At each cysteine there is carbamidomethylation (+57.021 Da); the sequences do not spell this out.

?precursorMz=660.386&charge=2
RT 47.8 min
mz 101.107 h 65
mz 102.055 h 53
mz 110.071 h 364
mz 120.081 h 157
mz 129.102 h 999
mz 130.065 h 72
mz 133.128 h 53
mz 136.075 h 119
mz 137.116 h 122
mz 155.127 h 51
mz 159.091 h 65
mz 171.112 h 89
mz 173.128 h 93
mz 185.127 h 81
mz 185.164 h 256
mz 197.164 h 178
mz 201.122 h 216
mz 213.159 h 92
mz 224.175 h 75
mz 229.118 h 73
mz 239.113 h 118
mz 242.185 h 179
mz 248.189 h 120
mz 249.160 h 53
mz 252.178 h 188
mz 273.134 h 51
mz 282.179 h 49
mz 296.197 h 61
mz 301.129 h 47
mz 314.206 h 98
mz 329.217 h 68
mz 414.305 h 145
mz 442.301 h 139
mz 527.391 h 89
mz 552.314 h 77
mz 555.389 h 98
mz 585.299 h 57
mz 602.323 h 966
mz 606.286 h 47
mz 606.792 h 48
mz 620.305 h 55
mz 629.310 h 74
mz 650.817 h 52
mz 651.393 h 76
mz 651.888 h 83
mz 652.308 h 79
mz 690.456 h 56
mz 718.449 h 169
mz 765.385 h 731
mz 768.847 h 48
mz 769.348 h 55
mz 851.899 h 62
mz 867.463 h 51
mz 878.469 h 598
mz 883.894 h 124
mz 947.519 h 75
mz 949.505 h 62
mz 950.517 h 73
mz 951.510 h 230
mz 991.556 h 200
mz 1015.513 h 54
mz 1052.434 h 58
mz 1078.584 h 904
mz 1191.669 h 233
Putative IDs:
  KLSILYPATTGR (99%)
Elemental formula: C60H102N16O17
Matched intensity: 53%
Cleavages seen: 6 of 11
Source protein: Peroxiredoxin-6 (PRDX6, P30041)
Species: Homo sapiens
Explained peaks: {"602.323": "y(6)", "765.385": "y(7)", "878.469": "y(8)", "991.556": "y(9)", "1078.584": "y(10)", "1191.669": "y(11)", "242.185": "b(2)", "329.217": "b(3)", "442.301": "b(4)", "555.389": "b(5)", "718.449": "b(6)", "585.299": "y(6)-NH3", "224.175": "b(2)-H2O", "101.107": "a(1)", "414.305": "a(4)", "527.391": "a(5)", "690.456": "a(6)", "173.128": "internal LS-CO", "201.122": "internal LS", "296.197": "internal LSI-H2O", "314.206": "internal LSI", "136.075": "immonium Y"}

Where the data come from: The sample was taken from Homo sapiens. Conditions of this sample: extract: whole proteome; method: triplex SILAC (light/medium/heavy), basic reversed-phase fractionation, Q Exactive; silac mix: light lenalidomide 1 uM, medium lenalidomide 10 uM, heavy DMSO; fraction: 17. The spectra were recorded with HCD fragmentation.